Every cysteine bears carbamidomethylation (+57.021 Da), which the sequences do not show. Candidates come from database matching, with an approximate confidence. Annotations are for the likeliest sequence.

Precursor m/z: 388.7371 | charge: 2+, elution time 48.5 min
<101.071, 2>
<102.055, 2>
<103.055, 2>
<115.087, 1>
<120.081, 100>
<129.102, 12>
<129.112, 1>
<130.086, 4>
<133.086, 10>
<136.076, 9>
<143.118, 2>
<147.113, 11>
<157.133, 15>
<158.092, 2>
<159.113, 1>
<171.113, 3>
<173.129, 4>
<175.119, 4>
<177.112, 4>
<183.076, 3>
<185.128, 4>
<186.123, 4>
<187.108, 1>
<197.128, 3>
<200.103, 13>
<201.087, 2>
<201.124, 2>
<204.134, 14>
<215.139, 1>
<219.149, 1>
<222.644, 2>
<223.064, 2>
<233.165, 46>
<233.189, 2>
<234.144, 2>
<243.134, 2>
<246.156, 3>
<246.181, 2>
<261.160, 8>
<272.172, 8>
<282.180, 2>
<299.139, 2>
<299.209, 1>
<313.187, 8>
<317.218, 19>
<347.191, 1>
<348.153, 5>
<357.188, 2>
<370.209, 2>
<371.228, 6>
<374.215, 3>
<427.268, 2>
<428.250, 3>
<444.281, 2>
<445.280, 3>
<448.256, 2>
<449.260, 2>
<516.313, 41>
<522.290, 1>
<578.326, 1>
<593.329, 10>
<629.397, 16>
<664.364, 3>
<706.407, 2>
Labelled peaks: 147.113 (y1); 204.134 (y2); 317.218 (y3); 445.280 (y4); 516.313 (y5); 629.397 (y6); 261.160 (b2); 129.102 (y1-18); 130.086 (y1-17); 186.123 (y2-18); 187.108 (y2-17); 299.209 (y3-18); 427.268 (y4-18); 428.250 (y4-17); 233.165 (a2); 143.118 (internal-LG-28); 157.133 (internal-LA-28); 171.113 (internal-LG); 185.128 (internal-LA); 200.103 (internal-AQ); 313.187 (internal-LAQ); 370.209 (internal-AQLG); 101.071 (imm Q); 120.081 (imm F)
Possible peptides:
1. FLAQLGK [very strong, 99%]
Molecular formula: C37H61N9O9
Calculated mass: 775.4592 Da
Precursor error: +0.5 ppm
Intensity explained: 74%
Protein match: Uncharacterized protein (AXG93_2953s1130, A0A176WNT8)
Residues: 224-230
Taxon: Marchantia polymorpha

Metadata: The sample was prepared from Marchantia polymorpha. Conditions of this sample: run type: fraction series; material: thallus with rhizoids; pooled conditions: Tak-1, Tak-2, Mpfer-1, Mpmri-1; extract: strong cation exchange fractionation; fraction: SCX fraction 7. Digestion: trypsin. The spectra come from Q Exactive Plus, and fragmentation was by HCD.